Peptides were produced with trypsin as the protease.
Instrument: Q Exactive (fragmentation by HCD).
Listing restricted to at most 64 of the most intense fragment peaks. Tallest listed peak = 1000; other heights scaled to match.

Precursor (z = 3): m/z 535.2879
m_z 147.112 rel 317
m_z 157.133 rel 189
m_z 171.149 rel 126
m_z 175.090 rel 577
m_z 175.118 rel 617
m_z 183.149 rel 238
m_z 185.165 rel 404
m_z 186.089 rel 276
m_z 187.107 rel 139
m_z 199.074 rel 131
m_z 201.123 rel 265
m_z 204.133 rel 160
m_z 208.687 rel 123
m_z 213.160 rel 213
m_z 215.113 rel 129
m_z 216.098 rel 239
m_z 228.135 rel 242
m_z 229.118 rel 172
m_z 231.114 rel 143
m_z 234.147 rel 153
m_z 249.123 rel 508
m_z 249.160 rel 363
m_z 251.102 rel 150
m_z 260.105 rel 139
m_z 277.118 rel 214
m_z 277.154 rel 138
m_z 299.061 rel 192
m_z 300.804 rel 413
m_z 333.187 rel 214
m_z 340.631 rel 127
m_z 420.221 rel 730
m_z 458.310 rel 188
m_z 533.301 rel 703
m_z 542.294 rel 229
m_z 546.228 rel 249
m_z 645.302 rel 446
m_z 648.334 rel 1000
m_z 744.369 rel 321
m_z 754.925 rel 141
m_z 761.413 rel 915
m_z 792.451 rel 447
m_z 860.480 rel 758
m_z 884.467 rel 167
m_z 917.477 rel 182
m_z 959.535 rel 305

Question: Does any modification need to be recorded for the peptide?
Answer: No.

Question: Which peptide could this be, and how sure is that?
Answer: AMGASQVVVIDLSASR
Reliability: 0.99

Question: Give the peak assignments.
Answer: a2+ 175.09, y1+ 175.12, internal VI-CO 185.17, internal LS 201.12, internal VI 213.16, internal SQ 216.10, internal QV 228.14, internal ID 229.12, b3+ 260.11, y3+ 333.19, y4+ 420.22, y5+ 533.30, b6+ 546.23, b7+ 645.30, y6+ 648.33, b8+ 744.37, y7+ 761.41, y8+ 860.48

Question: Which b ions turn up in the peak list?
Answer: b3, b6, b7 and b8.

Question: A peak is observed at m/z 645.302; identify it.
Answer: The identity of the m/z 645.302 peak is b7+: the first 7 residues (AMGASQV), charge 1+.